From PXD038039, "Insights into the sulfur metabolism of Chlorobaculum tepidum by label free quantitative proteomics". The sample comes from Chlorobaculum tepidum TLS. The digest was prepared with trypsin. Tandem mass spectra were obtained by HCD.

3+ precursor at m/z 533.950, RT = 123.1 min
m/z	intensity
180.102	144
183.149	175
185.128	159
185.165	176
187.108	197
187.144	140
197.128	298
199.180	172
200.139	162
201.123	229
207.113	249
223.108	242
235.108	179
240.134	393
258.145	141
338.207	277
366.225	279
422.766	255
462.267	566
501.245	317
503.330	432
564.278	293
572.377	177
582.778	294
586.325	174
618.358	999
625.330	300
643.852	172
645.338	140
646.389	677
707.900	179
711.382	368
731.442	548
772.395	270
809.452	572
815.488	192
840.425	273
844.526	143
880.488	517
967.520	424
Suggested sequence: TKIDAGIEFYSSLR (confidence 90%)
Formula: C72H114N18O23
Calculated monoisotopic mass: 1598.8304 Da
Cleavages seen: 4 of 13
Protein: GTPase Der (der, Q8KBK3)
Interpreted peaks: y4+ 462.27, b6+ 586.33, y5+ 625.33, y6+ 772.40